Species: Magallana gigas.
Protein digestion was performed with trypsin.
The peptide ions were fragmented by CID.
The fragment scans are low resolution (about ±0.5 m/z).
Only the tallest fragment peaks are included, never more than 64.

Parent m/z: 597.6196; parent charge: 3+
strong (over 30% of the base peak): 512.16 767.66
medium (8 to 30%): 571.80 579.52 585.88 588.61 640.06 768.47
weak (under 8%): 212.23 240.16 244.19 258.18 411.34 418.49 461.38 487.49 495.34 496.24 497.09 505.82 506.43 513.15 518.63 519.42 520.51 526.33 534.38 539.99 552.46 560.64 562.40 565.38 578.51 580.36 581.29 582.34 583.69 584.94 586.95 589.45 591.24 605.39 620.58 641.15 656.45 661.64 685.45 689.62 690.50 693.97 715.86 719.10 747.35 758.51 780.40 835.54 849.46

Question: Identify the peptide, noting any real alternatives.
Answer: EQPGTTVSEKEAEETR (confident)

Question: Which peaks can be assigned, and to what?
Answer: 539.99 [y9(2+)] | 640.06 [y11(2+)] | 719.10 [y13(2+)] | 767.66 [y14(2+)] | 512.16 [y14(3+)] | 693.97 [b13(2+)] | 240.16 [b2-18] | 584.94 [b11-18(2+)]

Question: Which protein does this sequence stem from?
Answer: Acyl-CoA dehydrogenase family member 9, mitochondrial (A0A8W8LL99), residues 44 to 59 (shared; other genes: 1).

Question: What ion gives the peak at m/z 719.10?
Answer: mz=719.10; ion=y13(2+); description=the last 13 residues (GTTVSEKEAEETR), charge 2+

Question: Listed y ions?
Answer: y9, y11, y13 and y14.